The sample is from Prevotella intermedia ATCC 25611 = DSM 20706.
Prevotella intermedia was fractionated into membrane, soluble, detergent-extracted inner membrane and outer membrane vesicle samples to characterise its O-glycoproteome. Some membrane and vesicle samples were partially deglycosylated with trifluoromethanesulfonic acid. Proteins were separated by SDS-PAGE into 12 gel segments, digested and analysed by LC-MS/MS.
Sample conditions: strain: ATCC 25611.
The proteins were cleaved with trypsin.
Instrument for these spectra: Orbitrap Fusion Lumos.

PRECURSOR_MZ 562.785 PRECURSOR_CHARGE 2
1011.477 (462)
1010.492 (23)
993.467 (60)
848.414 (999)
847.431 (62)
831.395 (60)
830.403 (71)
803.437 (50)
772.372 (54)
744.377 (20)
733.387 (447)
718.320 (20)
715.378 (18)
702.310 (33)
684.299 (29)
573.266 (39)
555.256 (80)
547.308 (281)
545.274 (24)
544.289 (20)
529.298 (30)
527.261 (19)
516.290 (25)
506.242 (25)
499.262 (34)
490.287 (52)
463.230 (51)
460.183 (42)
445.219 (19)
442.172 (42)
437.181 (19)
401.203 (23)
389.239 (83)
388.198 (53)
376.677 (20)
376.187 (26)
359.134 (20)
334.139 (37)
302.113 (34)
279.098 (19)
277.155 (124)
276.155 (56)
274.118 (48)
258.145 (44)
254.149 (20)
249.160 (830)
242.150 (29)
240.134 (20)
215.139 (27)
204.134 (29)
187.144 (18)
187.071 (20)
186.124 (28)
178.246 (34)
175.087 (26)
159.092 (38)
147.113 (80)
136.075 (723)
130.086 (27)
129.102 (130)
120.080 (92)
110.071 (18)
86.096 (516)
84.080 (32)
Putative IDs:
  IYN[Deamidated]WGTLEK - 0.99
Modifications: deamidation on N3; Elemental formula: C53H77N11O16; Monoisotopic mass: 1123.5550 Da; Bond coverage: 8 of 8; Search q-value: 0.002
Fragment ions: 84.080 imm. K-NH3, 86.096 imm. L/I, 129.102 y1-H2O, 130.086 y1-NH3, 136.075 imm. Y, 147.113 y1, 159.092 imm. W, 187.144 internal TL-CO, 215.139 internal TL, 249.160 a2, 258.145 y2-H2O, 274.118 internal N[Deamidated]W-CO, 276.155 y2, 277.155 b2, 279.098 internal YN[Deamidated], 302.113 internal N[Deamidated]W, 359.134 internal N[Deamidated]WG, 389.239 y3, 401.203 internal GTLE, 460.183 internal N[Deamidated]WGT, 490.287 y4, 506.242 y8(2+), 529.298 y5-H2O, 547.308 y5, 715.378 y6-H2O, 718.320 b6-H2O, 733.387 y6, 830.403 y7-H2O, 831.395 b7-H2O, 848.414 y7, 993.467 y8-H2O, 1011.477 y8